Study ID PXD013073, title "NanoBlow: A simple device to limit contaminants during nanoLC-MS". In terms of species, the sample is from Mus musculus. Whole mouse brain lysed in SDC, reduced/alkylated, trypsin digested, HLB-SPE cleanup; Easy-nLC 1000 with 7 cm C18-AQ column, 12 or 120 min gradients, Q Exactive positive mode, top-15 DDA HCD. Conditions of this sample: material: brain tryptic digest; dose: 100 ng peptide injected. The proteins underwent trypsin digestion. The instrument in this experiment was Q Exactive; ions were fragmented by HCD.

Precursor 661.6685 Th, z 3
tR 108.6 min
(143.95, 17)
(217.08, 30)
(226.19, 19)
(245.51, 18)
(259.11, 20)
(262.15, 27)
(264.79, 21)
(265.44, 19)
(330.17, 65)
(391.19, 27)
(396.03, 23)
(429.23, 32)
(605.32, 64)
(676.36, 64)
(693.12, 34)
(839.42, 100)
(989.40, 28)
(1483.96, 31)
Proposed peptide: TDLVSQMQQLYATLESR, 99%
Mods: none
Mass error: +2.9 ppm
Share of listed intensity explained: 64%
Bonds covered: 8 of 16
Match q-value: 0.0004
Observed mass: 1981.984 Da
Annotation:
(143.95, 17) = ?
(217.08, 30) = b2+
(226.19, 19) = ?
(245.51, 18) = ?
(259.11, 20) = ?
(262.15, 27) = y2+
(264.79, 21) = ?
(265.44, 19) = ?
(330.17, 65) = b3+
(391.19, 27) = y3+
(396.03, 23) = ?
(429.23, 32) = b4+
(605.32, 64) = y5+
(676.36, 64) = y6+
(693.12, 34) = ?
(839.42, 100) = y7+
(989.40, 28) = ?
(1483.96, 31) = ?